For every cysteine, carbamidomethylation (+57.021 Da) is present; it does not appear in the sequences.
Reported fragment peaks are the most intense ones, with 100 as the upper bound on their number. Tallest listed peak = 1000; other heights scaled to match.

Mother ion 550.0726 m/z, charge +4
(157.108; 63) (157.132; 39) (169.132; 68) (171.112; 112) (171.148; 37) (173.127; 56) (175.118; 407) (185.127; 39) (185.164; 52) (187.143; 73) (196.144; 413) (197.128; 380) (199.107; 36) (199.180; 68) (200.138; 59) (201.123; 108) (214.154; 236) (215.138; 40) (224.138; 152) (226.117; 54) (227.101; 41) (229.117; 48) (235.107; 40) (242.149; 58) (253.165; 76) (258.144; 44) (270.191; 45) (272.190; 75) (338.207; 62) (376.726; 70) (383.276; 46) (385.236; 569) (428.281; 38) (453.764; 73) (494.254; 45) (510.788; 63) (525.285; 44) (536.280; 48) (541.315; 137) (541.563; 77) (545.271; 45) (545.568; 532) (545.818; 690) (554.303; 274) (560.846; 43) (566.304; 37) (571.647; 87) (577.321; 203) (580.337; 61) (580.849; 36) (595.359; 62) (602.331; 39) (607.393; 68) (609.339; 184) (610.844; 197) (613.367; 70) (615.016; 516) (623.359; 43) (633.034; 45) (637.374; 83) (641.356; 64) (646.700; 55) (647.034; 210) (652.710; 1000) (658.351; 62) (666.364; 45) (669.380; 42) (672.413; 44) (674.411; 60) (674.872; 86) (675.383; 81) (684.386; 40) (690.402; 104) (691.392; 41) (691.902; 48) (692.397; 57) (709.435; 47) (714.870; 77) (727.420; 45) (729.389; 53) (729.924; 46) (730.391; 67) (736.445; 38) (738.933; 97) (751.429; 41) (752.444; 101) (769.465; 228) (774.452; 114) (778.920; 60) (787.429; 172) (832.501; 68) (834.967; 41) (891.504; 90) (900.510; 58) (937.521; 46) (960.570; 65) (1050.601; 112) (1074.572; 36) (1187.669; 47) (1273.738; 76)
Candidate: QIILRPQQISNHPEVIRR, probability 0.99
Modified residues: none
Elemental formula: C96H165N33O26
Monoisotopic mass: 2196.2604 Da
Share of listed intensity explained: 61%
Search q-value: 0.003
Order taken from the database: P6-Q7, V15-R17
Assigned peaks:
m/z 157.108: y1-H2O
m/z 173.127: int(IS-CO)
m/z 175.118: y1
m/z 199.107: int(PE-CO)
m/z 201.123: int(IS)
m/z 214.154: a2
m/z 224.138: b2-H2O
m/z 226.117: int(PQ)
m/z 227.101: int(PE)
m/z 229.117: int(EV)
m/z 242.149: b2
m/z 270.191: int(LR)
m/z 272.190: y4^2+
m/z 338.207: b3-NH3
m/z 376.726: y6-NH3^2+
m/z 383.276: int(ILR)
m/z 385.236: y6^2+
m/z 453.764: y7^2+
m/z 510.788: y8^2+
m/z 525.285: y13^3+
m/z 545.568: precursor-H2O^4+
m/z 545.818: precursor-NH3^4+
m/z 554.303: y9^2+
m/z 577.321: y14^3+
m/z 602.331: y10-NH3^2+
m/z 607.393: b5-NH3
m/z 610.844: y10^2+
m/z 615.016: y15^3+
m/z 637.374: b11-H2O^2+
m/z 652.710: y16^3+
m/z 666.364: y11-NH3^2+
m/z 672.413: y5
m/z 674.872: y11^2+
m/z 690.402: y17^3+
m/z 730.391: y12-NH3^2+
m/z 752.444: y6-NH3
m/z 769.465: y6
m/z 778.920: y13-NH3^2+
m/z 787.429: y13^2+
m/z 832.501: b7-NH3
m/z 1273.738: b11-H2O

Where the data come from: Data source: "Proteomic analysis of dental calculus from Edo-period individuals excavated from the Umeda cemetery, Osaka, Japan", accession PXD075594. Enzymatic digestion was performed using trypsin. Data were collected with HCD fragmentation on Q Exactive Plus.